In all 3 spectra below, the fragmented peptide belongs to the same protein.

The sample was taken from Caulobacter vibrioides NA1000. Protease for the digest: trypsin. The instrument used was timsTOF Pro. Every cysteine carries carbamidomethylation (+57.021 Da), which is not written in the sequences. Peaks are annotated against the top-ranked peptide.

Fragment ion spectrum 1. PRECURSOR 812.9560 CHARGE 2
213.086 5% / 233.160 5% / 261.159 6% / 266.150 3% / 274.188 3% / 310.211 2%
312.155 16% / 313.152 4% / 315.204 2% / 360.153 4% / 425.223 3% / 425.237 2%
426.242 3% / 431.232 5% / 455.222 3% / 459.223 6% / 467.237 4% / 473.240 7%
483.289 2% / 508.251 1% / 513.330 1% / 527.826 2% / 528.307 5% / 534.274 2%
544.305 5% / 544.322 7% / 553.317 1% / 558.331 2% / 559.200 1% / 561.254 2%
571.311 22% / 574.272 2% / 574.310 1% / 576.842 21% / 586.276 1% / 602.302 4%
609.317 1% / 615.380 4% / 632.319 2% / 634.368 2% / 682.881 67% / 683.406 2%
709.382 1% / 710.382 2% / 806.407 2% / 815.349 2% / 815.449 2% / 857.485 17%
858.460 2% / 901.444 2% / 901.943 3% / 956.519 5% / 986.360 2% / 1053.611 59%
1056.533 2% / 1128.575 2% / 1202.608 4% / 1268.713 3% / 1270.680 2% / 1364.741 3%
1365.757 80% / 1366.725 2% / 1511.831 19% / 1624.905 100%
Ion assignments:
* 213.086 = int(PD)
* 261.159 = b2
* 274.188 = y2
* 312.155 = int(PDV)
* 360.153 = int(FPD)
* 455.222 = b4-H2O
* 459.223 = int(FPDV)
* 473.240 = b4
* 483.289 = int(PVTGK)
* 553.317 = y5-H2O
* 571.311 = y5
* 576.842 = y11^2
* 682.881 = y13^2
* 857.485 = y8
* 1053.611 = y10
* 1364.741 = y13
* 1511.831 = y14
* 1624.905 = parent
Proposed peptides:
  IFPDVPVTGKPAEVR: confident, 99%

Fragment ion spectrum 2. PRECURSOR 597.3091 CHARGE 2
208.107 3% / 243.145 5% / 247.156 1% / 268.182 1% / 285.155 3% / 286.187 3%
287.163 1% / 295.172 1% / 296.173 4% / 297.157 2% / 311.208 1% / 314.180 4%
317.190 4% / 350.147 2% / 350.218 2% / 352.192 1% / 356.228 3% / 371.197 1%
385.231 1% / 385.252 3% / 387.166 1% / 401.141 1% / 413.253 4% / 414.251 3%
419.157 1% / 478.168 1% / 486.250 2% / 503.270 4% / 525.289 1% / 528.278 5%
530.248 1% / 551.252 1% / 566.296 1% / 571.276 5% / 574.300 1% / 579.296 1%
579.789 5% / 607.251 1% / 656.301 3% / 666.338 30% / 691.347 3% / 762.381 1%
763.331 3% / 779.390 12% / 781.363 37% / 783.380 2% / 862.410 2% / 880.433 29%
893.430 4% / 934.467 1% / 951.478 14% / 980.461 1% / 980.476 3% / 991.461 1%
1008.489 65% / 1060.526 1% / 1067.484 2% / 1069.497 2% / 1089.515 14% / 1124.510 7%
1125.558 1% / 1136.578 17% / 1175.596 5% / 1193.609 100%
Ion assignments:
* 243.145 = b3
* 286.187 = a4
* 296.173 = b4-H2O
* 297.157 = b4-NH3
* 314.180 = b4
* 317.190 = y3
* 350.147 = int(YW)
* 356.228 = int(KGAV)
* 413.253 = b5
* 486.250 = y4-NH3
* 503.270 = y4
* 528.278 = b6
* 666.338 = y5
* 691.347 = b7
* 781.363 = y6
* 862.410 = y7-H2O
* 880.433 = y7
* 951.478 = y8
* 991.461 = y9-NH3
* 1008.489 = y9
* 1136.578 = y10
* 1193.609 = parent
Proposed peptides:
  GKGAVDYWAAR: confident, 99%

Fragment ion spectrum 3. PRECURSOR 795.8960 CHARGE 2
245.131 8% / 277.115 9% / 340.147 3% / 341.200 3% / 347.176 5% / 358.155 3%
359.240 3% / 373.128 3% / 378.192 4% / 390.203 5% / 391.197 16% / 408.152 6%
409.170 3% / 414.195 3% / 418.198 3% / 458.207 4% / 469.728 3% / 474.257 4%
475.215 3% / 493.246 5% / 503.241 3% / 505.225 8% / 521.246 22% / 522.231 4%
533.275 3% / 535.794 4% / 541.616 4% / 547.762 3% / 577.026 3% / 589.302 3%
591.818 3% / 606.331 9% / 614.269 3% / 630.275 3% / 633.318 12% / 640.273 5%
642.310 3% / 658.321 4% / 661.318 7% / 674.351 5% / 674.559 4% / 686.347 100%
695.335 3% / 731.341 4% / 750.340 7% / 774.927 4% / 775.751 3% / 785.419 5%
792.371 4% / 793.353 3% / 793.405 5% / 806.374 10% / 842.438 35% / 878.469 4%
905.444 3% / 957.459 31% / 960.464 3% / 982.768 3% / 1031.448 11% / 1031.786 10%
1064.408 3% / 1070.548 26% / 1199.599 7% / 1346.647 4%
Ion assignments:
* 245.131 = b2
* 359.240 = y3
* 390.203 = int(FEI)
* 493.246 = a4
* 503.241 = b4-H2O
* 521.246 = b4
* 589.302 = y5
* 686.347 = y6
* 731.341 = b6-H2O
* 785.419 = y7
* 806.374 = b7
* 842.438 = y8
* 905.444 = b8
* 957.459 = y9
* 1070.548 = y10
* 1199.599 = y11
* 1346.647 = y12
Proposed peptides:
  IMFEIDGVPDDIAR: confident, 99%

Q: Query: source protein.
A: Large ribosomal subunit protein uL16 (rplP, B8H4E1).

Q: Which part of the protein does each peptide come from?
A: IFPDVPVTGKPAEVR (68-82), GKGAVDYWAAR (86-96), IMFEIDGVPDDIAR (102-115).

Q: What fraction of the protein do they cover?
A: They account for 40 of the protein's 143 residues (28%).